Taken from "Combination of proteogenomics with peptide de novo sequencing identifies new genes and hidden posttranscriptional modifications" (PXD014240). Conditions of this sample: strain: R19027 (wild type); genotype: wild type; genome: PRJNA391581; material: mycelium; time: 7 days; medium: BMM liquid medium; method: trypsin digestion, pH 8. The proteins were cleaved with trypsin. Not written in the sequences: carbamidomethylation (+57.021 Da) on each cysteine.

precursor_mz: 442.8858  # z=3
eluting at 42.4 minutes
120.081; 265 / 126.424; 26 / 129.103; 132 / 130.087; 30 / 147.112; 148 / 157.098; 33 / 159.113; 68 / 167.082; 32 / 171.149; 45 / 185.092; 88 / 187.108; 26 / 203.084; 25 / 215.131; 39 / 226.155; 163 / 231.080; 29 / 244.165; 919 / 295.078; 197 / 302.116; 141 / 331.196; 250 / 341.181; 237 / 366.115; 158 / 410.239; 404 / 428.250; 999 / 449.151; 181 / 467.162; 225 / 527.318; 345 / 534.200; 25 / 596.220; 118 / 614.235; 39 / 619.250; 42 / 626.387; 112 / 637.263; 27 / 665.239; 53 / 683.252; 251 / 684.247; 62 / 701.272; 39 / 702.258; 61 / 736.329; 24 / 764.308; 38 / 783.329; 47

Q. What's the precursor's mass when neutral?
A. 1325.636 Da; that is (m/z − 1.00728) times 3.

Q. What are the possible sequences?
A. M(ox)M(ox)ATFSVVPSPK
P(correct): 99%
Competing matches: none in contention

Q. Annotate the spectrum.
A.
- 147.112: y1+ +K
- 244.165: y2+ +P
- 331.196: y3+ +S
- 428.250: y4+ +P
- 527.318: y5+ +V
- 626.387: y6+ +V
- 295.078: b2+ +M(ox)M(ox)
- 366.115: b3+ +A
- 467.162: b4+ +T
- 614.235: b5+ +F
- 129.103: y1-H2O+
- 130.087: y1-NH3+
- 226.155: y2-H2O+
- 157.098: y3-H2O++
- 410.239: y4-H2O+
- 231.080: b2-CH4SO+
- 302.116: b3-CH4SO+
- 449.151: b4-H2O+
- 596.220: b5-H2O+
- 637.263: b6-CH4SO+
- 683.252: b6-H2O+
- 736.329: b7-CH4SO+
- 159.113: internal SV-CO
- 167.082: internal PS-H2O
- 185.092: internal PS
- 187.108: internal SV
- 120.081: imm. F

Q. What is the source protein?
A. Tubulin beta chain (SMACR_00640, A0A8S8ZB69), residues 117 to 128; number of other genes with the same peptide: 1.

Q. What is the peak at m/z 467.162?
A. That's b4+ at m/z 467.162, in other words the first 4 residues (MMAT), charge 1+.